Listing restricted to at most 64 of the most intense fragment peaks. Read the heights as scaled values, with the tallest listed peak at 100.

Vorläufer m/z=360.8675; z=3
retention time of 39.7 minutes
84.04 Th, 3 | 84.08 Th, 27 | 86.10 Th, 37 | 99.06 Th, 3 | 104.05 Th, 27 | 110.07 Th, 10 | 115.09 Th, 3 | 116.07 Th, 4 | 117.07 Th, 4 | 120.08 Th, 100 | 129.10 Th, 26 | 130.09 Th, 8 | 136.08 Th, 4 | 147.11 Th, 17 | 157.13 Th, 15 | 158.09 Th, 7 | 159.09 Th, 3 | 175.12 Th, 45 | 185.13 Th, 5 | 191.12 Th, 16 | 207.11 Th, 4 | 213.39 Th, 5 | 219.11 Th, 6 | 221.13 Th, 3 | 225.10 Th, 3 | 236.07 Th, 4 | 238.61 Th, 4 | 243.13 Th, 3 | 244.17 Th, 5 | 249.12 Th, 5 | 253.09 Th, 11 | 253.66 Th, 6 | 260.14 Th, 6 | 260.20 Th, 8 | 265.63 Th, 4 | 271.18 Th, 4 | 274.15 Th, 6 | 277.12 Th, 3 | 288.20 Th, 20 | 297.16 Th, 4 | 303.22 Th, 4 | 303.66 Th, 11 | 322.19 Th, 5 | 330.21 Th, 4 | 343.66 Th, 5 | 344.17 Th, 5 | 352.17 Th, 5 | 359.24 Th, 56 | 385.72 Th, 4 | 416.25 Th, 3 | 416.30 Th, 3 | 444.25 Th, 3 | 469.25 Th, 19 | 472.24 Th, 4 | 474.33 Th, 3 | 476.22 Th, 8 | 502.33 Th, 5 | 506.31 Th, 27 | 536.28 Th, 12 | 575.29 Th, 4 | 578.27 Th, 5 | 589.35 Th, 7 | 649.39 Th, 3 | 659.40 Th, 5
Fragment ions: 175.12 is y1 | 288.20 is y2 | 359.24 is y3 | 506.31 is y4 | 253.66 is y4++ | 260.14 is b2 | 476.22 is b4 | 238.61 is b4++ | 575.29 is b5 | 158.09 is y1-NH3 | 271.18 is y2-NH3 | 157.13 is int AL-CO | 185.13 is int AL | 191.12 is int FA-CO | 219.11 is int FA | 444.25 is int KTDV | 84.08 is immonium K-NH3 | 86.10 is immonium L/I | 104.05 is immonium M | 120.08 is immonium F
Matches:
* MKTDVFALR | confident, 99%
Modifications: none
Mass error: +0.8 ppm
Explained intensity: 62%
Order taken from the database: M1-K2, T3-D4

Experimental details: Organism of origin: Maribacter sp. MAR_2009_72. Sample details: strain: MAR_2009_72 (DSM 29384); material: cells; medium: HaHa_100V with 0.3 g/L casamino acids; treatment: galactose; dose: 2 g/L; time: harvest at OD600 0.25. Protein digestion was performed with trypsin. Instrument = Q Exactive HF; fragmentation = HCD.